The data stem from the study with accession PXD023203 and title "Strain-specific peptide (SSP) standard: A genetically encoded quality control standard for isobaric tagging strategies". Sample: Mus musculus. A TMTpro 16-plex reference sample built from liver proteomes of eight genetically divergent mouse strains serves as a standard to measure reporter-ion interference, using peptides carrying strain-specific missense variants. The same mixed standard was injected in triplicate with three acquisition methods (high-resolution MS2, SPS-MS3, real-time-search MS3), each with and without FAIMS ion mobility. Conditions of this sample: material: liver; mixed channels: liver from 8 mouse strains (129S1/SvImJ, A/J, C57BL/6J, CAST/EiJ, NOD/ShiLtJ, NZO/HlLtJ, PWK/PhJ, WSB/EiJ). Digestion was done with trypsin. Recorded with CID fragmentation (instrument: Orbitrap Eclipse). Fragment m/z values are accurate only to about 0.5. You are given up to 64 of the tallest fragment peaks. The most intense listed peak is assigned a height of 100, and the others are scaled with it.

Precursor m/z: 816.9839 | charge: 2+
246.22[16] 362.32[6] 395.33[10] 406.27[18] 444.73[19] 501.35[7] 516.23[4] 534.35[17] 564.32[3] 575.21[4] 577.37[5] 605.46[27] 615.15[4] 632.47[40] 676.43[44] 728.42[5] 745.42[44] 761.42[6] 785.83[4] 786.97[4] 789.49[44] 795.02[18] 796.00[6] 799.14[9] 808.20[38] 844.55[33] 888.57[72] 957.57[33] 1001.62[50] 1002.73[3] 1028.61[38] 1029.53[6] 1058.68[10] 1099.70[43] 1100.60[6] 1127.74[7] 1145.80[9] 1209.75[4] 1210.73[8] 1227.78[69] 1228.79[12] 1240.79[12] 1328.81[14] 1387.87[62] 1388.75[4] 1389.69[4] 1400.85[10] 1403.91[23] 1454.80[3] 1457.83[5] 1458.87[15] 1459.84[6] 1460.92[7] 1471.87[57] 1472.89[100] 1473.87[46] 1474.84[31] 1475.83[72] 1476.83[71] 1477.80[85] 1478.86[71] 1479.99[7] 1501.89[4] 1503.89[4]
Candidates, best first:
1) (+304.21)-TQAALVLGSLEAR (confidence 99%)
Precursor error: +0.1 ppm
Species: Mus musculus
Measured neutral mass: 1631.953 Da
Peak annotations: b(6) (888.57); y(12) (1227.78); b(11) (1387.87); b(7) (1001.62); b(4) (676.43); y(7) (745.42); b(5) (789.49); y(11) (1099.70); y(6) (632.47); precursor-H2O²⁺ (808.20); y(10) (1028.61); y(8) (844.55); y(9) (957.57); b(3) (605.46); b(1) (406.27); b(2) (534.35); y(2) (246.22); b(12) (1458.87); b(10)-H2O (1240.79); y(12) 13C (1228.79); b(8) (1058.68); b(9) (1145.80); y(12)-NH3 (1210.73); b(9)-H2O (1127.74); y(10) 13C (1029.53); y(11) 13C (1100.60); b(12) 13C (1459.84); a(5) (761.42); a(3) (577.37); y(7)-NH3 (728.42); y(12)-H2O (1209.75); b(2)-H2O (516.23); y(5) (575.21); b(11) 13C (1388.75); b(7) 13C (1002.73)